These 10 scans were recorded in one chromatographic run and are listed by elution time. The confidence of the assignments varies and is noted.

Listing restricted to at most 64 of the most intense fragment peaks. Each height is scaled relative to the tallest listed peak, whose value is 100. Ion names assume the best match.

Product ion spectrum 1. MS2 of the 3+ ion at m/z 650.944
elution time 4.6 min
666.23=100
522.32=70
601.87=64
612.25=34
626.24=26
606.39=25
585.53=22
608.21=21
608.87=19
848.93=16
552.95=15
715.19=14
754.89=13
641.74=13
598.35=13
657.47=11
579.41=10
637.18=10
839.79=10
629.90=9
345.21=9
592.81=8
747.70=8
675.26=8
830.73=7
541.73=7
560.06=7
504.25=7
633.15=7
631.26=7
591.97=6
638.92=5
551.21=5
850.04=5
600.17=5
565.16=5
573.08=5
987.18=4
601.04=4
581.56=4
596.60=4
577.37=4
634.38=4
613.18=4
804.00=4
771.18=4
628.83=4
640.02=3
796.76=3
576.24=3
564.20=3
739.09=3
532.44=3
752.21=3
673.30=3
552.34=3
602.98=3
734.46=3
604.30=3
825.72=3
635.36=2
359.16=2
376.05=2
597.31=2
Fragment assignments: 345.21 -> b1, 359.16 -> y3, 522.32 -> y4, 541.73 -> y9++, 551.21 -> b8-H3PO4++, 565.16 -> b3, 608.87 -> b9-H3PO4++, 637.18 -> y5, 666.23 -> b10-H3PO4++, 715.19 -> b10++, 752.21 -> y6, 754.89 -> y13-H3PO4++, 804.00 -> y13++, 839.79 -> b13-H3PO4++
Candidate peptides:
  [TMT6plex]-DYGHS[Phospho]SSRDDYPSR (tentative, 55%)
  [TMT6plex]-DYGHSS[Phospho]SRDDYPSR (speculative, 25%)
  [TMT6plex]-DYGHSSS[Phospho]RDDYPSR (speculative, 20%)
Same sequence; the site is what is uncertain.
Neutral mass: 1949.810 Da

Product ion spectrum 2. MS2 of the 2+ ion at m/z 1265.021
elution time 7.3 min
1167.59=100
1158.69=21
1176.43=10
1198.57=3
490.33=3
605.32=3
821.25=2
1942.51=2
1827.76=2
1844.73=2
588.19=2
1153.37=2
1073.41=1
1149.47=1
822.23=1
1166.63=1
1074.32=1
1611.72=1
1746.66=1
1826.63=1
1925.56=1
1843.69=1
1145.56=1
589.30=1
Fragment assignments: 490.33 -> y2, 605.32 -> y3, 821.25 -> y5, 822.23 -> y5 isotope, 1073.41 -> b7, 1074.32 -> b7 isotope, 1826.63 -> b14-H3PO4, 1843.69 -> y14-H3PO4
Candidate peptides:
  [TMT6plex]-RSDVQEES[Phospho]EGS[Phospho]DTDDNK[TMT6plex] (fair, 70%)
  [TMT6plex]-RSDVQEES[Phospho]EGSDT[Phospho]DDNK[TMT6plex] (speculative, 5%)
  [TMT6plex]-RSDVQEESEGS[Phospho]DT[Phospho]DDNK[TMT6plex] (speculative, 5%)
Same sequence; the site is what is uncertain.
Neutral mass: 2528.027 Da

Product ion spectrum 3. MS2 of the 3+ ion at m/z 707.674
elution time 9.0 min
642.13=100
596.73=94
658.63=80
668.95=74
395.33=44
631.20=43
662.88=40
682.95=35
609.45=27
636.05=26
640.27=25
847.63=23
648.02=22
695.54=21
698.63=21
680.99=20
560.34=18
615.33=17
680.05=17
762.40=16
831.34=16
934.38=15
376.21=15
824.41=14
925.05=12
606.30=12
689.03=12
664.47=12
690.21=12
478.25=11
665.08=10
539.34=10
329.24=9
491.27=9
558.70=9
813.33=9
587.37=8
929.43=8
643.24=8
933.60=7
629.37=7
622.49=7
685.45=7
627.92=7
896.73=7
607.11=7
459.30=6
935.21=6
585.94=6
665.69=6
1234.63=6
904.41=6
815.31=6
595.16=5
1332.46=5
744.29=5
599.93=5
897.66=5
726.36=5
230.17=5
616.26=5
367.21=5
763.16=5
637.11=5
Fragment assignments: 376.21 -> y1, 395.33 -> b3++, 459.30 -> b5++, 491.27 -> y2, 539.34 -> b6++, 560.34 -> y3-H2O, 587.37 -> b1, 596.73 -> b7++, 629.37 -> y9-H2O++, 631.20 -> b8-H3PO4++, 680.05 -> b9-H3PO4++, 744.29 -> y5-H2O, 762.40 -> y5, 824.41 -> b12-H3PO4++, 929.43 -> y6, 1234.63 -> y10-H3PO4, 1332.46 -> y10
Candidate peptides:
  [TMT6plex]-K[TMT6plex]SDGAC[Carbamidomethyl]DS[Phospho]PSSDK[TMT6plex] (good, 95%)
Calculated mass: 2120.0066 Da
Neutral mass: 2120.000 Da
Order not fixed by the main ion series: S2-D3, G4-A5, P9-S11

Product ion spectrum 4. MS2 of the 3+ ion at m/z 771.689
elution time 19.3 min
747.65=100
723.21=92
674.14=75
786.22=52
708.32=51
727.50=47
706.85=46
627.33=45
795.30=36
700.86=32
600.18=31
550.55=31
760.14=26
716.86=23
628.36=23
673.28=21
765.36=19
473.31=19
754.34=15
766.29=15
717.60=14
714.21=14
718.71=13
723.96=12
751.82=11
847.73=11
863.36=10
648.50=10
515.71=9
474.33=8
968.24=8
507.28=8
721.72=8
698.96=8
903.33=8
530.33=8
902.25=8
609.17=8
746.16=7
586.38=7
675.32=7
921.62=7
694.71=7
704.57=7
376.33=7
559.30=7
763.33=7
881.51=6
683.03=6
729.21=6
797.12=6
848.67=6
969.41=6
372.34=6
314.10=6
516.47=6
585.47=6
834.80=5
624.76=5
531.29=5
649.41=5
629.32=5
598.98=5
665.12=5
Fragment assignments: 376.33 -> y1, 473.31 -> y2, 474.33 -> y2 isotope, 507.28 -> b3-H3PO4, 515.71 -> b8++, 530.33 -> y3, 559.30 -> b9++, 598.98 -> y9++, 627.33 -> y4, 628.36 -> y4 isotope, 673.28 -> b11++, 716.86 -> b12++, 760.14 -> b13++, 795.30 -> b14-H3PO4++, 863.36 -> y6-H2O, 881.51 -> y6, 902.25 -> b6, 968.24 -> y7
Candidate peptides:
  [TMT6plex]-AHS[Phospho]PAEGASVESSS[Phospho]PGPK[TMT6plex] (fair, 70%)
  [TMT6plex]-AHS[Phospho]PAEGASVESS[Phospho]SPGPK[TMT6plex] (speculative, 25%)
Same sequence; the site is what is uncertain.
Neutral mass: 2312.045 Da

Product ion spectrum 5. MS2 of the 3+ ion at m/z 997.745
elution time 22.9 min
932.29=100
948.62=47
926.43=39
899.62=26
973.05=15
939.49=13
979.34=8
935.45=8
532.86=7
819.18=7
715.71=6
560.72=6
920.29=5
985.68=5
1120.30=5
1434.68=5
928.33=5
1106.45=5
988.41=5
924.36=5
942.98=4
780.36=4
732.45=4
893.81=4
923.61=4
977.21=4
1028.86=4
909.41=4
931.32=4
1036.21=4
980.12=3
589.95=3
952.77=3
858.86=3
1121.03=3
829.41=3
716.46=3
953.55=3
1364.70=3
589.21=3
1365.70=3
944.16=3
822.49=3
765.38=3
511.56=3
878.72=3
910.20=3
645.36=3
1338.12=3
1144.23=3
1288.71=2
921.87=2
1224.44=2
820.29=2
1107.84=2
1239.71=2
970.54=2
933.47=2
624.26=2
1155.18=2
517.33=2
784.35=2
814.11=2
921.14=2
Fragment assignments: 517.33 -> a3, 928.33 -> b6, 939.49 -> y17++, 1239.71 -> b21-H3PO4++, 1338.12 -> y24++
Candidate peptides:
  [TMT6plex]-SDLES[Phospho]SDAQSDDVPDITSDEC[Carbamidomethyl]GSPR (speculative, 20%)
  [TMT6plex]-SDLESS[Phospho]DAQSDDVPDITSDEC[Carbamidomethyl]GSPR (speculative, 20%)
  [TMT6plex]-SDLESSDAQSDDVPDITS[Phospho]DEC[Carbamidomethyl]GSPR (speculative, 20%)
  [TMT6plex]-SDLESSDAQS[Phospho]DDVPDITSDEC[Carbamidomethyl]GSPR (speculative, 10%)
Same sequence; the site is what is uncertain.
Neutral mass: 2990.213 Da

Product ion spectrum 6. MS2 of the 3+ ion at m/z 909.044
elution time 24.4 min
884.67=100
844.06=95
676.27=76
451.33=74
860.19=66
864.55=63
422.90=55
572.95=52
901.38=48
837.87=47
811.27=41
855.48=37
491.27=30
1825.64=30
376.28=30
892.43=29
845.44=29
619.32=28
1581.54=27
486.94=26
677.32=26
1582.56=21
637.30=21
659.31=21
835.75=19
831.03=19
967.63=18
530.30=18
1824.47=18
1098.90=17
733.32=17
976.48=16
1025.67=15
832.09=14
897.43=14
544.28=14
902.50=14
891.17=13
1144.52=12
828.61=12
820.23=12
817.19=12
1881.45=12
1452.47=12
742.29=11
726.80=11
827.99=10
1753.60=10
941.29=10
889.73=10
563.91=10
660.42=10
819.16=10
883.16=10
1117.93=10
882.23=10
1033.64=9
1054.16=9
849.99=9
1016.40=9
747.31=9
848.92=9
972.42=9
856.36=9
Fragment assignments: 376.28 -> y1, 422.90 -> y6++, 451.33 -> y7++, 486.94 -> y8++, 491.27 -> y2, 530.30 -> b3, 544.28 -> y9++, 572.95 -> y10++, 619.32 -> y3, 637.30 -> y11++, 659.31 -> b4, 660.42 -> b4 isotope, 676.27 -> y4, 677.32 -> y4 isotope, 726.80 -> b11++, 742.29 -> b12-H3PO4++, 747.31 -> y5, 820.23 -> b13++, 828.61 -> b14-H3PO4++, 855.48 -> y15-H2O++, 864.55 -> y15++, 892.43 -> b16-H3PO4++, 901.38 -> y7, 902.50 -> y7 isotope, 941.29 -> b16++ or b17-H3PO4++, 972.42 -> y8, 976.48 -> b18-H3PO4++, 1016.40 -> b18-H2O++, 1054.16 -> b19++, 1098.90 -> y19++ or y20-H3PO4++, 1117.93 -> b20++, 1144.52 -> y10, 1452.47 -> b11, 1581.54 -> b12, 1582.56 -> b12 isotope, 1753.60 -> b14, 1824.47 -> b15
Candidate peptides:
  [TMT6plex]-NSVEGDS[Phospho]TS[Phospho]DAEGDAGPAGQDK[TMT6plex] (tentative, 50%)
  [TMT6plex]-NSVEGDST[Phospho]S[Phospho]DAEGDAGPAGQDK[TMT6plex] (speculative, 25%)
  [TMT6plex]-NSVEGDS[Phospho]T[Phospho]SDAEGDAGPAGQDK[TMT6plex] (speculative, 20%)
Same sequence; the site is what is uncertain.
Neutral mass: 2724.110 Da

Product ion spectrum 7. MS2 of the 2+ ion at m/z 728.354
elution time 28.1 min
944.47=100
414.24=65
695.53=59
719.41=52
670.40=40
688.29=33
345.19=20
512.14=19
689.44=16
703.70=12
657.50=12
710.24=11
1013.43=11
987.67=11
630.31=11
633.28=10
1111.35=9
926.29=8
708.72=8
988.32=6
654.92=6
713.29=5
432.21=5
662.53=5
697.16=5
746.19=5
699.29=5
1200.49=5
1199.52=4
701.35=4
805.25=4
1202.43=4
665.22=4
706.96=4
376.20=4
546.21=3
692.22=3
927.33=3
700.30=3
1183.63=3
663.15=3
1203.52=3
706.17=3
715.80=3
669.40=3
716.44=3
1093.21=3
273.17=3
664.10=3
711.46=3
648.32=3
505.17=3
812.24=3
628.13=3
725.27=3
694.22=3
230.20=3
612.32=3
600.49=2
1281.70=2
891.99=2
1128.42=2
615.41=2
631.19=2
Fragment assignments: 345.19 -> y3 or b1, 414.24 -> b2-H3PO4, 432.21 -> y4, 512.14 -> b2, 546.21 -> y5, 612.32 -> b4-H3PO4, 633.28 -> y6, 692.22 -> b4-H2O, 710.24 -> b4, 719.41 -> prec-H2O++, 725.27 -> b5-H3PO4, 805.25 -> b5-H2O, 812.24 -> b6-H3PO4, 926.29 -> b7-H3PO4, 927.33 -> b7-H3PO4 isotope, 944.47 -> y9, 1013.43 -> b8-H3PO4 or y10-H3PO4, 1111.35 -> b8 or y10, 1183.63 -> b10-H3PO4
Candidate peptides:
  [TMT6plex]-DS[Phospho]PTLSNSGIR (firm, 99%)
Calculated mass: 1454.6969 Da
Neutral mass: 1454.693 Da
Order not fixed by the main ion series: D1-S2, P3-T4, S8-R11

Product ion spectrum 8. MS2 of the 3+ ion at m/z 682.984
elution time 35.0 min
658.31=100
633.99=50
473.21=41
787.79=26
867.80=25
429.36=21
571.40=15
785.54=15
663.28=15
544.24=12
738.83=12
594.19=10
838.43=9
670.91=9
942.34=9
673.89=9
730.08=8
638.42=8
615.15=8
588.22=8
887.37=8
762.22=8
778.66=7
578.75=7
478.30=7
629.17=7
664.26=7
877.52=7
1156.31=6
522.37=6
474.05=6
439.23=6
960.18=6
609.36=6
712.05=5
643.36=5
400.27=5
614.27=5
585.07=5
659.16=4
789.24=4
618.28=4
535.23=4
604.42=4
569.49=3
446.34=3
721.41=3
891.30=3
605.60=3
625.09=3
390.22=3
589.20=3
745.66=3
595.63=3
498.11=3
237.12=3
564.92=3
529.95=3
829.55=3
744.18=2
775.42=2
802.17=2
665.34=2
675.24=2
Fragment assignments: 400.27 -> b2-H3PO4, 473.21 -> y2, 474.05 -> y2 isotope, 498.11 -> b2, 544.24 -> y8++, 578.75 -> b8++, 588.22 -> y3, 589.20 -> y3 isotope, 594.19 -> b9-H3PO4++, 633.99 -> b9-H2O++, 658.31 -> y4-NH3, 659.16 -> y4-NH3 isotope, 675.24 -> y4, 730.08 -> b11++, 738.83 -> b12-H3PO4++, 775.42 -> y12++, 787.79 -> b12++ or b13-H3PO4++, 891.30 -> y6, 942.34 -> b6-H2O, 960.18 -> b6, 1156.31 -> b8
Candidate peptides:
  [TMT6plex]-ST[Phospho]PS[Phospho]PTPVESSDPK[TMT6plex] (tentative, 45%)
  [TMT6plex]-S[Phospho]TPS[Phospho]PTPVESSDPK[TMT6plex] (speculative, 20%)
  [TMT6plex]-ST[Phospho]PSPT[Phospho]PVESSDPK[TMT6plex] (speculative, 15%)
  [TMT6plex]-S[Phospho]TPSPT[Phospho]PVESSDPK[TMT6plex] (speculative, 15%)
Same sequence; the site is what is uncertain.
Neutral mass: 2045.930 Da

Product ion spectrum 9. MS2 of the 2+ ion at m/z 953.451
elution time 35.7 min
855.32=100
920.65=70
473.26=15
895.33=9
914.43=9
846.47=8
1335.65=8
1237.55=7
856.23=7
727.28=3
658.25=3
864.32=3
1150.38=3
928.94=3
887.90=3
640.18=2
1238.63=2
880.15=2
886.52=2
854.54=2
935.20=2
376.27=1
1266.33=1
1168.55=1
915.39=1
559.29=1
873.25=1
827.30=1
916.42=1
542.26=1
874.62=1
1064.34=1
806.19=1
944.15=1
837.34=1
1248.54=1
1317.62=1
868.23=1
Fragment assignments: 473.26 -> y2, 542.26 -> y3-H3PO4, 658.25 -> b4, 727.28 -> b5-H2O, 855.32 -> b6-H2O, 1150.38 -> y8-H3PO4, 1168.55 -> b9-H3PO4, 1335.65 -> b10-H3PO4
Candidate peptides:
  [TMT6plex]-VETVSQPS[Phospho]ES[Phospho]PK[TMT6plex] (good, 85%)
  [TMT6plex]-VETVS[Phospho]QPSES[Phospho]PK[TMT6plex] (speculative, 10%)
Same sequence; the site is what is uncertain.
Calculated mass: 1904.8939 Da
Neutral mass: 1904.887 Da
Order not fixed by the main ion series: V1-V4, S5-S10, P11-K12

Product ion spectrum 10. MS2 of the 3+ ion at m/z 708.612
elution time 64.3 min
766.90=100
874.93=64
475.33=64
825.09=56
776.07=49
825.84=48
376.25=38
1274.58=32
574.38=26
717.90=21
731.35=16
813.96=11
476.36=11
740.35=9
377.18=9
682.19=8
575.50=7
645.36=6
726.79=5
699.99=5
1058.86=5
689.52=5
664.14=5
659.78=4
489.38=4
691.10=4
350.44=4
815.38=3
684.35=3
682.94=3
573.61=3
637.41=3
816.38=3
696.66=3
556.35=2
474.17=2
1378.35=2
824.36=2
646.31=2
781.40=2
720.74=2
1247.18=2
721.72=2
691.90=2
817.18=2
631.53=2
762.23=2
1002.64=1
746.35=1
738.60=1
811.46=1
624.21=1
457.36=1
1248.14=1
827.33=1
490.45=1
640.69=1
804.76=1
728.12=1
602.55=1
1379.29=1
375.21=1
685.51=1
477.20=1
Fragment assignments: 376.25 -> y1, 377.18 -> y1 isotope, 475.33 -> y2, 476.36 -> y2 isotope, 556.35 -> y3-H2O, 574.38 -> y3, 645.36 -> y4, 646.31 -> y4 isotope, 689.52 -> b10++, 691.10 -> b11-H3PO4++, 726.79 -> b12-H3PO4++, 731.35 -> b11-H2O++, 740.35 -> b11++, 766.90 -> b12-H2O++, 776.07 -> b12++ or b13-H3PO4++, 825.09 -> b13++, 874.93 -> b14++
Candidate peptides:
  [Acetyl]-S[Phospho]DQDHS[Phospho]MDEMTAVVK[TMT6plex] (good, 90%)
Calculated mass: 2122.8192 Da
Neutral mass: 2122.814 Da
Order not fixed by the main ion series: S1-M10

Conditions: This sample is of Homo sapiens origin. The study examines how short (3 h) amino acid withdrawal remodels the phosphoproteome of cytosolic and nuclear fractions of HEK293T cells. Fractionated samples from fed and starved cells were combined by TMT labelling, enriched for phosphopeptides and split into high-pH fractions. Proteolytic enzyme: trypsin. For these measurements the instrument was Orbitrap Fusion Lumos and fragmentation was done by CID. The fragment scans are low resolution (about ±0.5 m/z).